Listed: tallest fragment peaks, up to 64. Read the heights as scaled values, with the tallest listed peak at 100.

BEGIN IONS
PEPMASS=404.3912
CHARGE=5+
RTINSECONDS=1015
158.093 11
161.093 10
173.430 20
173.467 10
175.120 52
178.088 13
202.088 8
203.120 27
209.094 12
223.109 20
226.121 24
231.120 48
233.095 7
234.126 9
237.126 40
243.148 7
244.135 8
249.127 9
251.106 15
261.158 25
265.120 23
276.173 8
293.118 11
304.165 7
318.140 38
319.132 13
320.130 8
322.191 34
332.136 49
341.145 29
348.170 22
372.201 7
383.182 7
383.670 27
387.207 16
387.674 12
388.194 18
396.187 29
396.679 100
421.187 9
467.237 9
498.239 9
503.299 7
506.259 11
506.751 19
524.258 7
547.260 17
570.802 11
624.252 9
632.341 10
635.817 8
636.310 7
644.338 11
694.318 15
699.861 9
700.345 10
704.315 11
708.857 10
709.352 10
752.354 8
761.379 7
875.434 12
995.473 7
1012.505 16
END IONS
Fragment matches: a2 = 223.109, b2-H2O = 233.095, y2-H2O = 243.148, y2-NH3 = 244.135, b2 = 251.106, y2 = 261.158, b3-H2O = 320.130, y8-NH3++ = 498.239, y4 = 503.299, y8++ = 506.751, y9++ = 570.802, y5 = 632.341, y10-NH3++ = 635.817, y10++ = 644.338, y11-NH3++ = 700.345, y11++ = 708.857, y11++ isotope = 709.352, y6 = 761.379, y7 = 875.434, y8-NH3 = 995.473, y8 = 1012.505
Hits:
#1 YSSTYEFKHNEENKNK 99%
Formula: C88H128N24O31
Bond coverage: 10 of 15
Protein: DNA polymerase III, beta subunit (dnaN, D5RFT5)
Measured neutral mass: 2016.920 Da
Order not shown by the fragments: Y1-S2, S3-Y5, N13-K14, N15-K16

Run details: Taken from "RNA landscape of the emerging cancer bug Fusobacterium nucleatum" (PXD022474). Sample source (organism): Fusobacterium nucleatum subsp. nucleatum ATCC 23726. The sample: strain: ATCC 23726. Proteins were digested with trypsin. Instrument: Orbitrap Fusion; fragmentation: HCD.